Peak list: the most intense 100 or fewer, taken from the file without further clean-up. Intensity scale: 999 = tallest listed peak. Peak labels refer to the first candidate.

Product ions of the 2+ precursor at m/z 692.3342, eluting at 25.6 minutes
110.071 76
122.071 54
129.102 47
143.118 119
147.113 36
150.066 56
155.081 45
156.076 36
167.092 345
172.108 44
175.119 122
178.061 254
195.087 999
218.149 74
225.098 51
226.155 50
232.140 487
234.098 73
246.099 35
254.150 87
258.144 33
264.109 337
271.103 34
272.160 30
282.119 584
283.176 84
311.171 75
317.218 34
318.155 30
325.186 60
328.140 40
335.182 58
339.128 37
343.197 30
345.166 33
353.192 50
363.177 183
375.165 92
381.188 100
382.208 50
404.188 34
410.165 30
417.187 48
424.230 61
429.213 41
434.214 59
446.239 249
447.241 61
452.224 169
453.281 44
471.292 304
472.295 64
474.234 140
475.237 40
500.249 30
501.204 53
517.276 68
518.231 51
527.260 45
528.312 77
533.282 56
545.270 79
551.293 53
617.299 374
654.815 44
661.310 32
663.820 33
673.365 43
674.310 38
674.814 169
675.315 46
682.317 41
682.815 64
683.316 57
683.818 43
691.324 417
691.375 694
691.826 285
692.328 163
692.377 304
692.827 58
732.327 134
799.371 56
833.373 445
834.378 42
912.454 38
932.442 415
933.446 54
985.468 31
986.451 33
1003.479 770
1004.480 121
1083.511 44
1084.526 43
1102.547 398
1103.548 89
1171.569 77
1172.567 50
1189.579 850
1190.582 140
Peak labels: 175.119: y1 +R; 232.140: y2 +G; 404.188: y4 +GD; 518.231: y5 +N; 617.299: y6 +V; 732.327: y7 +D; 833.373: y8 +T; 417.187: y8(2+); 932.442: y9 +V; 1003.479: y10 +A; 1102.547: y11 +V; 1189.579: y12 +S; 663.820: y13(2+) +H; 195.087: b2 +GH; 282.119: b3 +S; 381.188: b4 +V; 452.224: b5 +A; 551.293: b6 +V; 501.204: y5-17; 985.468: y10-18; 986.451: y10-17; 1171.569: y12-18; 654.815: y13-18(2+); 264.109: b3-18; 363.177: b4-18; 434.214: b5-18; 533.282: b6-18; 167.092: a2; 353.192: a4; 424.230: a5; 225.098: HS internal; 254.150: AVT-18 internal; 258.144: SVA internal; 272.160: AVT internal; 110.071: imm(H); 834.378: y8+i; 933.446: y9+i; 1004.480: y10+i; 1103.548: y11+i; 1172.567: y12-18+i; 1190.582: y12+i
First choice: GHSVAVTDVNGDGR [0.99]
Modifications: none
Formula: C55H90N20O22
Calculated monoisotopic mass: 1382.6539 Da
Matched intensity: 60%
Bonds covered: 12 of 13
Protein match: Integrin alpha-IIb (ITGA2B, P08514)
Position in protein: 321-334
Measured neutral mass: 1382.654 Da
Residues whose order the peaks leave open: G11-D12

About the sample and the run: Sample organism: Homo sapiens. Fragmentation was carried out by HCD.